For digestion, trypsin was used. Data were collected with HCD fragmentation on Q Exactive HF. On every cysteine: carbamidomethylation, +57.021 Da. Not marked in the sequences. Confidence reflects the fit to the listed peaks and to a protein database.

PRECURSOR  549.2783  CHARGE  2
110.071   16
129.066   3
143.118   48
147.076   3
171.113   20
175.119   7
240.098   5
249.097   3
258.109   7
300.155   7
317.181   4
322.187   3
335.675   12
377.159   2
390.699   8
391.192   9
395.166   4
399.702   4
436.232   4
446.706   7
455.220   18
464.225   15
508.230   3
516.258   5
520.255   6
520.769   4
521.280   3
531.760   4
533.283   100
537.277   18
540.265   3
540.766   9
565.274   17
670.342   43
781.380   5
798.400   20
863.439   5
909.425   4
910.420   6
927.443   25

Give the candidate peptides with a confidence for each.
GIEQHPNFR
Assignment confidence: 99%
Competing matches: -

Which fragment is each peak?
y1 = 175.119 | y2 = 322.187 | y3 = 436.232 | y4 = 533.283 | y5 = 670.342 | y5²⁺ = 335.675 | y6 = 798.400 | y6²⁺ = 399.702 | y7 = 927.443 | y7²⁺ = 464.225 | y8²⁺ = 520.769 | b2 = 171.113 | b3 = 300.155 | b5 = 565.274 | y4-NH3 = 516.258 | y6-NH3 = 781.380 | y6-NH3²⁺ = 391.192 | y7-H2O = 909.425 | y7-NH3 = 910.420 | y7-H2O²⁺ = 455.220 | a2 = 143.118 | a5 = 537.277 | parent-NH3²⁺ = 540.766 | int(EQ-H2O) = 240.098 | int(EQ) = 258.109 | int(EQH-H2O) = 377.159 | int(EQH) = 395.166 | immonium H = 110.071